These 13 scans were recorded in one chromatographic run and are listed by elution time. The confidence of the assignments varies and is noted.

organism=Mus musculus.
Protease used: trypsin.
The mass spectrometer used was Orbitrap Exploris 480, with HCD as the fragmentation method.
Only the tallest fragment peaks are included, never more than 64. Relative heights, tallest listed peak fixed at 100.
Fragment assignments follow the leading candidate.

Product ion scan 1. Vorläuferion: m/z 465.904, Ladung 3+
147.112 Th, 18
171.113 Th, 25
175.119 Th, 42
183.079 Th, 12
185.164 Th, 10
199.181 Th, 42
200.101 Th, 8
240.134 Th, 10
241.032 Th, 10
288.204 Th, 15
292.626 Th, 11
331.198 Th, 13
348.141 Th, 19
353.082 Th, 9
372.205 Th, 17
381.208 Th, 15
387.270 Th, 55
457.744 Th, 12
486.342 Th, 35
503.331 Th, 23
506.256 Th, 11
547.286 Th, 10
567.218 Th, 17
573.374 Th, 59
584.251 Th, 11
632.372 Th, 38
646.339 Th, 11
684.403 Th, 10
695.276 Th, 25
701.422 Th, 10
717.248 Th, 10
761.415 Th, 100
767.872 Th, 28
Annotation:
| m/z | ion |
|---|---|
| 175.119 | y1 +R |
| 288.204 | y2 +L |
| 387.270 | y3 +V |
| 486.342 | y4 +V |
| 573.374 | y5 +S |
| 701.422 | y6 +Q |
| 200.101 | b2 +AQ |
| 567.218 | b5 +HDD |
| 695.276 | b6 +Q |
| 348.141 | b6^2+ |
| 684.403 | y6-NH3 |
| 183.079 | b2-NH3 |
Best match: AQHDDQQSVVLR
Confidence: 99%

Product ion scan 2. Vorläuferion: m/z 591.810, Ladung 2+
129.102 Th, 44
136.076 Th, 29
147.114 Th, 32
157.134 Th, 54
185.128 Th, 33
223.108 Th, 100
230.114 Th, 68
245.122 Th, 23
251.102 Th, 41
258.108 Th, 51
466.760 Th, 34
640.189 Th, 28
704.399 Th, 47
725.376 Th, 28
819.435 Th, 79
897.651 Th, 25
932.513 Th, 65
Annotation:
| m/z | ion |
|---|---|
| 147.114 | y1 +K |
| 704.399 | y7 |
| 819.435 | y8 +D |
| 932.513 | y9 +L |
| 466.760 | y9^2+ |
| 251.102 | b2 +SY |
| 129.102 | y1-H2O |
| 223.108 | a2 |
| 136.076 | imm. Y |
Best match: SYLDTGGVSRK
Confidence: 90%

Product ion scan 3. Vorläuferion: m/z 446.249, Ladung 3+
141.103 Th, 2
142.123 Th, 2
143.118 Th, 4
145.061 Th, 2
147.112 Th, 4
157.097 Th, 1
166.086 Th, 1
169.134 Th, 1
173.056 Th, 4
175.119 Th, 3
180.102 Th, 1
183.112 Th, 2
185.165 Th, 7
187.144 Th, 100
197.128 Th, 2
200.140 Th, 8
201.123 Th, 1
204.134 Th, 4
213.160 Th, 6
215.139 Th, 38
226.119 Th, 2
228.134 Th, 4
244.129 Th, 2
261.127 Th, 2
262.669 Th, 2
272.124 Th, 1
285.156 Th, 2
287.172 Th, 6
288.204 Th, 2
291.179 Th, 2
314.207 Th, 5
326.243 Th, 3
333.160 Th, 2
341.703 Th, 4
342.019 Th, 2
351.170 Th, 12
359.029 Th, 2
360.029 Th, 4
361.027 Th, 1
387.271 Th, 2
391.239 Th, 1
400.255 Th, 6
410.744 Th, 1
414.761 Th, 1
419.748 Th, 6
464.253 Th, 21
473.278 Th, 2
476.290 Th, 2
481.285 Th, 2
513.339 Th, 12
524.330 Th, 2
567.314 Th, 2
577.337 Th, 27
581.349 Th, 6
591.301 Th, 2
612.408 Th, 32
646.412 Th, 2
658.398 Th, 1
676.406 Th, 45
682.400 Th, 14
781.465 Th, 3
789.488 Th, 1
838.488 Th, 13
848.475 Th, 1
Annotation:
| m/z | ion |
|---|---|
| 175.119 | y1 +R |
| 288.204 | y2 +L |
| 387.271 | y3 +V |
| 524.330 | y4 +H |
| 262.669 | y4^2+ |
| 581.349 | y5 +G |
| 291.179 | y5^2+ |
| 682.400 | y6 +T |
| 341.703 | y6^2+ |
| 781.465 | y7 +V |
| 391.239 | y7^2+ |
| 838.488 | y8 +G |
| 419.748 | y8^2+ |
| 476.290 | y9^2+ +L |
| 173.056 | b2 +DG |
| 272.124 | b3 +V |
| 410.744 | y8-H2O^2+ |
| 145.061 | a2 |
| 244.129 | a3 |
Best match: DGVNLGVTGHVLR
Confidence: 99%
Likely interfering peptide: TLVLLM[Oxidation]GK [z=2] - y1 147.112, y2 204.134, b2 215.139, b3 314.207, y3 351.170, y4 464.253, y5 577.337, y6 676.406, y7 789.488

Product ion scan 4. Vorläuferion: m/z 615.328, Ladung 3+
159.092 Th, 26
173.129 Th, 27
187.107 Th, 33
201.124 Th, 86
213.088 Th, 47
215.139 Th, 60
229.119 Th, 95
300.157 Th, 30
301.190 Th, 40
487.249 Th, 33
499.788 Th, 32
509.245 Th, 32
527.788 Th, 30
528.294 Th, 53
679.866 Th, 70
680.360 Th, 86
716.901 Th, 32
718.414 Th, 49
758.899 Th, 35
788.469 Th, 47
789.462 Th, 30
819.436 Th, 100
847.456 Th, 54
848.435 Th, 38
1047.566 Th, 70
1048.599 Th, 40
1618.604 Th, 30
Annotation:
| m/z | ion |
|---|---|
| 718.414 | y7 |
| 847.456 | y8 +E |
| 1047.566 | y10 +SI |
| 679.866 | y13^2+ +PDV |
| 758.899 | y15^2+ +SA |
| 229.119 | b2 +VE |
| 201.124 | a2 |
| 300.157 | internal IEG |
Best match: VEVSAPDVSIEGSEGKLK
Confidence: 90%

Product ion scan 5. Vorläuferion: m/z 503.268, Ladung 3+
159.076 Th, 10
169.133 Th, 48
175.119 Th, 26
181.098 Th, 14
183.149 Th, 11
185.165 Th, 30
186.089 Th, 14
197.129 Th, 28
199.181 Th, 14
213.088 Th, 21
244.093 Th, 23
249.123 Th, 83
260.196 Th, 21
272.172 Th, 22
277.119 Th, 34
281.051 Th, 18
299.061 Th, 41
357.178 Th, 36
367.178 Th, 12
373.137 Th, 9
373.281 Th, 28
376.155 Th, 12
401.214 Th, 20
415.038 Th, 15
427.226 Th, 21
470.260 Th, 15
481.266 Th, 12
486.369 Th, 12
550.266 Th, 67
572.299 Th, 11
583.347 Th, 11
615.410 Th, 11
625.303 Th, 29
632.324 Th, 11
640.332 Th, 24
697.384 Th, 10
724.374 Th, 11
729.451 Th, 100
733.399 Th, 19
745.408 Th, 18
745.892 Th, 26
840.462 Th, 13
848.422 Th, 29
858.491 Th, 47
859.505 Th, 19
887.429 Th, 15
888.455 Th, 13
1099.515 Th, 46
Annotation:
| m/z | ion |
|---|---|
| 175.119 | y1 +R |
| 401.214 | y3 +PE |
| 625.303 | y5 +SH |
| 724.374 | y6 +V |
| 887.429 | y7 +Y |
| 1099.515 | y9 +PD |
| 550.266 | y9^2+ |
| 185.165 | a2 |
Best match: VLPVPDYVSHPER
Confidence: 99%

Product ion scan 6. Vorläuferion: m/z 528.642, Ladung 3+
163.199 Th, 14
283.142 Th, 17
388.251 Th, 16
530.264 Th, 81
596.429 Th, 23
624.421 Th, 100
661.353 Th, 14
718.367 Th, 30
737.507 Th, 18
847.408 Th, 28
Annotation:
| m/z | ion |
|---|---|
| 388.251 | y4 |
| 718.367 | y7 +SQD |
| 847.408 | y8 +E |
| 624.421 | b6 |
| 737.507 | b7 +I |
Best match: RILGLAIESQDAGIK
Confidence: 90%

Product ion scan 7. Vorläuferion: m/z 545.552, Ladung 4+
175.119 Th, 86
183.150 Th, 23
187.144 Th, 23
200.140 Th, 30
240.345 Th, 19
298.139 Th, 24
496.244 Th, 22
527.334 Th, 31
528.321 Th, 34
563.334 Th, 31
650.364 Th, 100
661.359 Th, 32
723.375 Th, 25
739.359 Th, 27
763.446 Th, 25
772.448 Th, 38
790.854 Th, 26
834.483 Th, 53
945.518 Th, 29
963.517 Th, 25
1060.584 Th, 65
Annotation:
| m/z | ion |
|---|---|
| 175.119 | y1 +R |
| 563.334 | y4 +FQI |
| 650.364 | y5 +S |
| 763.446 | y6 +L |
| 834.483 | y7 +A |
| 1060.584 | y9 +PE |
| 200.140 | b2 +AK |
| 945.518 | y8-H2O |
| 298.139 | internal PEA |
Best match: AKETIKVPDHPEALSFQIR
Confidence: 90%

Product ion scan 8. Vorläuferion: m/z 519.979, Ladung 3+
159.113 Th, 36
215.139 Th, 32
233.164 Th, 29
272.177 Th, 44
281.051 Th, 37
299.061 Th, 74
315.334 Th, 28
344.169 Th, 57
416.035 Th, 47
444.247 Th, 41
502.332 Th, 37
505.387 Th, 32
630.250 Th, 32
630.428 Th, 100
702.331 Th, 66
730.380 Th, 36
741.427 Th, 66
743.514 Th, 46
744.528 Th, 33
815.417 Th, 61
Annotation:
| m/z | ion |
|---|---|
| 630.428 | y5 |
| 743.514 | y6 +L |
| 444.247 | b4 |
| 702.331 | b6 +EE |
| 815.417 | b7 +I |
Best match: KEVSEEILTILRK
Confidence: 90%

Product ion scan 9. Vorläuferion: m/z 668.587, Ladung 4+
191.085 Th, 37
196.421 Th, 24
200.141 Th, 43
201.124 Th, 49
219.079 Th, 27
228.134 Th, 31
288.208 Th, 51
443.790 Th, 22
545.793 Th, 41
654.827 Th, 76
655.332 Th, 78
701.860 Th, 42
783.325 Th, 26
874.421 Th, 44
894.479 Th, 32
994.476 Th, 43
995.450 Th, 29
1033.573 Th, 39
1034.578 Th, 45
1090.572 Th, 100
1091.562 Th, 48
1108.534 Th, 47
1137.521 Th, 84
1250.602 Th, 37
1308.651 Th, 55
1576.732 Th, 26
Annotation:
| m/z | ion |
|---|---|
| 1090.572 | y10 |
| 545.793 | y10^2+ |
| 1308.651 | y12 +SM |
| 654.827 | y12^2+ |
| 1137.521 | b11 |
| 1250.602 | b12 +L |
| 874.421 | y16-NH3^2+ |
| 655.332 | y12^2+ isotope |
Best match: AAIVHNVDSDDLISMGSNDIDTLKK
Confidence: 60%

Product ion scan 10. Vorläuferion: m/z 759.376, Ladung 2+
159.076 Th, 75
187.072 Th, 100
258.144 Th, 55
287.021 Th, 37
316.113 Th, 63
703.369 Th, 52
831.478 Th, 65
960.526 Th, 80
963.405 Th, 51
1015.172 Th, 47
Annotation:
| m/z | ion |
|---|---|
| 703.369 | y5 |
| 831.478 | y6 +K |
| 960.526 | y7 +E |
| 187.072 | b2 +DA |
| 316.113 | b3 +E |
| 258.144 | y2-H2O |
| 159.076 | a2 |
Best match: DAEELEKWIQEK
Confidence: 90%

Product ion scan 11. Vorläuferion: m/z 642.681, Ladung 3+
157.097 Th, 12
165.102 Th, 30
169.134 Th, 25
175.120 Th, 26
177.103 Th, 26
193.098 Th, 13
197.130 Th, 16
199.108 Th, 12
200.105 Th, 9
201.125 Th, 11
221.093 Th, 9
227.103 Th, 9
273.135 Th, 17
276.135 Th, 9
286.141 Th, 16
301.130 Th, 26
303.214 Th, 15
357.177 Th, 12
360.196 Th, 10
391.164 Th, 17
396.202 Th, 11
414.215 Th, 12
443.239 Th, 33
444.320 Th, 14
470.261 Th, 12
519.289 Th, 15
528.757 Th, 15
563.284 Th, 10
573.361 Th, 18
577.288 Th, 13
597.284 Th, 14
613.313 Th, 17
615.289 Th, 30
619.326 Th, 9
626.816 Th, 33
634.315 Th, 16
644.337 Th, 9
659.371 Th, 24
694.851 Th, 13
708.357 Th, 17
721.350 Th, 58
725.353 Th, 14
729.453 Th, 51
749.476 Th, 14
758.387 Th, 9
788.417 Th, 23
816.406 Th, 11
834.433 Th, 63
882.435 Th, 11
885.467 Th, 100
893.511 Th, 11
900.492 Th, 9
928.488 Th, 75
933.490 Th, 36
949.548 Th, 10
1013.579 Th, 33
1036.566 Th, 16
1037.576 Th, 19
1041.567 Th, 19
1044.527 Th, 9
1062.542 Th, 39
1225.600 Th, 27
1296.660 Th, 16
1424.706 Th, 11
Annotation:
| m/z | ion |
|---|---|
| 175.120 | y1 +R |
| 659.371 | y5 |
| 788.417 | y6 +E |
| 885.467 | y7 +P |
| 443.239 | y7^2+ |
| 644.337 | b6 |
| 758.387 | b7 +N |
| 928.488 | b9 +LG |
| 1041.567 | b10 +I |
| 1037.576 | y9-H2O |
| 519.289 | y9-H2O^2+ |
| 193.098 | b4-NH3^2+ |
| 900.492 | a9 |
| 1013.579 | a10 |
| 357.177 | internal LEN |
| 470.261 | internal LENL |
Best match: ASSRLENLGIPEEELLR
Confidence: 90%
Likely interfering peptide: FQDLGAAYEVLSDSEKR [z=3] - b2 276.135, y2 303.214, b3 391.164, y5 634.315, y6 721.350, y7 834.433, y9 1062.542, y13 1424.706

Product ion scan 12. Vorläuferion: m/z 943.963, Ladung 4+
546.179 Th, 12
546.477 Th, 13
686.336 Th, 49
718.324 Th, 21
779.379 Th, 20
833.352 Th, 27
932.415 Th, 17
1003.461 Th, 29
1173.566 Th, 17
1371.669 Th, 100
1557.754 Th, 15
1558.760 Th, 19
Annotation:
| m/z | ion |
|---|---|
| 718.324 | y5 |
| 833.352 | y6 +D |
| 932.415 | y7 +V |
| 1003.461 | y8 +A |
| 1173.566 | y10 +GL |
| 1371.669 | y12 +PT |
| 686.336 | y12^2+ |
| 1557.754 | y13 +W |
| 779.379 | y13^2+ |
| 1558.760 | y13 isotope |
Best match: IETAAM[Oxidation]DGTLRETLVQDNIQWPTGLAVDYHNER
Confidence: 60%

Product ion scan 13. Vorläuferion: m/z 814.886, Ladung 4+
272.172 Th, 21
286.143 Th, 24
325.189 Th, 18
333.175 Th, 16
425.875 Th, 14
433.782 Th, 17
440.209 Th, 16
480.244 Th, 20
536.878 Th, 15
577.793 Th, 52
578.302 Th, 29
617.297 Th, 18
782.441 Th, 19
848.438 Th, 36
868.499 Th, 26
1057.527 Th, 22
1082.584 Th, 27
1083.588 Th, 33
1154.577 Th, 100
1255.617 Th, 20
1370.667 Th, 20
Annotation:
| m/z | ion |
|---|---|
| 333.175 | y3 +GEK |
| 480.244 | y4 +F |
| 617.297 | y5 +H |
| 1057.527 | y9 |
| 1154.577 | y10 +P |
| 577.793 | y10^2+ |
| 1255.617 | y11 +T |
| 440.209 | internal PVQD |
Best match: LSFGDDIEQAVEEEPVQDTPPTELHFGEK
Confidence: 90%